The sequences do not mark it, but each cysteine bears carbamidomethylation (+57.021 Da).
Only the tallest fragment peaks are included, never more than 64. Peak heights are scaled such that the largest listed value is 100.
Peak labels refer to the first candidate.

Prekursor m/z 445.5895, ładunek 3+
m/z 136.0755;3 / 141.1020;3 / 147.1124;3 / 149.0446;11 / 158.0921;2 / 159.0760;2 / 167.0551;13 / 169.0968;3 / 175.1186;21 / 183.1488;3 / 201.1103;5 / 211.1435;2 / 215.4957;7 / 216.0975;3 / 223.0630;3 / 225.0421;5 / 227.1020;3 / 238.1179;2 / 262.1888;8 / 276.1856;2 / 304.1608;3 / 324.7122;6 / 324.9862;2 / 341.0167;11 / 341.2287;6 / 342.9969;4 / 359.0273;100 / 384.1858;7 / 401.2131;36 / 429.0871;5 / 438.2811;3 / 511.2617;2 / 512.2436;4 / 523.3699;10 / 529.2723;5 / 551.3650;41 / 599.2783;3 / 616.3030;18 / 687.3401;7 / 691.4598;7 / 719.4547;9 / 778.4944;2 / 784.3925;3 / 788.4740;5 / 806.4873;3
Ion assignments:
y1: 175.12
y2: 304.16
y3: 401.21
y3^2+: 201.11
y4: 529.27
y5: 616.30
y6: 687.34
y7: 784.39
b3: 341.23
b4: 438.28
b5: 551.37
b5^2+: 276.19
b6^2+: 324.71
b7: 719.45
b8: 806.49
y1-17: 158.09
y3-17: 384.19
y4-18: 511.26
y4-17: 512.24
y5-17: 599.28
b8-18: 788.47
a5: 523.37
a7: 691.46
a8: 778.49
internal PA-28: 141.10
internal AS: 159.08
internal PA: 169.10
internal PL-28: 183.15
internal PL: 211.14
internal SQ: 216.10
internal PE: 227.10
Best hit: LARPLPASQPER
Certainty: near certain, 99%
Monoisotopic mass: 1333.7466 Da | Measured neutral mass: 1333.747 Da | Order taken from the database: L1-R3

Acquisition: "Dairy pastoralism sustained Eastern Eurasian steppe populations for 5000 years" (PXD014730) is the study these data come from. The sample: organism: Homo sapiens (ancient); material: dental calculus; extract: demineralized, SP3 protein extraction. Enzymatic digestion was performed using trypsin. The data come from Q Exactive.